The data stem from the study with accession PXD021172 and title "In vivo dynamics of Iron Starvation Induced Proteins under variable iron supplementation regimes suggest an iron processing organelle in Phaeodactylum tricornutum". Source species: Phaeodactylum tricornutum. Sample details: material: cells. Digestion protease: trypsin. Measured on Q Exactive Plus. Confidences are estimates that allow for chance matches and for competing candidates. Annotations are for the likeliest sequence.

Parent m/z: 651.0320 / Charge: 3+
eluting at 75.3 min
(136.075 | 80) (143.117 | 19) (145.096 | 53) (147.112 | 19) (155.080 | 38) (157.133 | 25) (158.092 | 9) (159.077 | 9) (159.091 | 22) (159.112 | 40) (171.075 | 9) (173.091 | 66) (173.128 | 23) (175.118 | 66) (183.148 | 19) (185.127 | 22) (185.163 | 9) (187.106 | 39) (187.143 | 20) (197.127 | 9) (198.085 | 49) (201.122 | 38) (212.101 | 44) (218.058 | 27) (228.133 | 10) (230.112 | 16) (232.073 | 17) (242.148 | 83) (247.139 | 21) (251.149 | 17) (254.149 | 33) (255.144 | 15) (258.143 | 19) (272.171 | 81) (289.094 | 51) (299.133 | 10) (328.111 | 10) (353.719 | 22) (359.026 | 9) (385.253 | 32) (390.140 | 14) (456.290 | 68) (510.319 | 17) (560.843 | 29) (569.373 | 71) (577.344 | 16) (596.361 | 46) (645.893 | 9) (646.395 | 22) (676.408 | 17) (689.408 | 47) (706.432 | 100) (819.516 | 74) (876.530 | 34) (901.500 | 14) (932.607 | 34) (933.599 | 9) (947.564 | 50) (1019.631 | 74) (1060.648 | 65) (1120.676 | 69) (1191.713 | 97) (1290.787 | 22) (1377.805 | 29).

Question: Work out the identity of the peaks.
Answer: 175.118 (y1); 272.171 (y2); 385.253 (y3); 456.290 (y4); 569.373 (y5); 706.432 (y6); 353.719 (y6++); 819.516 (y7); 932.607 (y8); 1019.631 (y9); 510.319 (y9++); 1120.676 (y10); 560.843 (y10++); 1191.713 (y11); 596.361 (y11++); 1290.787 (y12); 645.893 (y12++); 1377.805 (y13); 689.408 (y13++); 173.091 (b2); 230.112 (b3); 390.140 (b4); 158.092 (y1-NH3); 255.144 (y2-NH3); 155.080 (b2-H2O); 212.101 (b3-H2O); 145.096 (a2); 157.133 (internal AL-CO); 159.077 (internal TG); 159.112 (internal SV-CO); 173.128 (internal LS-CO); 185.127 (internal AL); 187.106 (internal SV); 201.122 (internal LS); 218.058 (internal GC[+57.0215]); 232.073 (internal C[+57.0215]A); 251.149 (internal LH); 258.143 (internal SVA); 289.094 (internal GC[+57.0215]A)

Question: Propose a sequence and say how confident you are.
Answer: ATGC[+57.0215]ALSVATSLLHLAIPR [very high, 99%]

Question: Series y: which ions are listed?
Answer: y1, y2, y3, y4, y5, y6, y7, y8, y9, y10, y11, y12 and y13.

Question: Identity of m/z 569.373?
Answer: m/z 569.373 is due to y5, that is, the last 5 residues (LAIPR), charge 1+.

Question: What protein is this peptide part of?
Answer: Protein transport protein SEC23 (PTTT1_LOCUS1677, A0A8J9RYP7), residues 269 to 287.

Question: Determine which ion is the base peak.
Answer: m/z 706.432 is identified as y6, representing the last 6 residues (HLAIPR), charge 1+.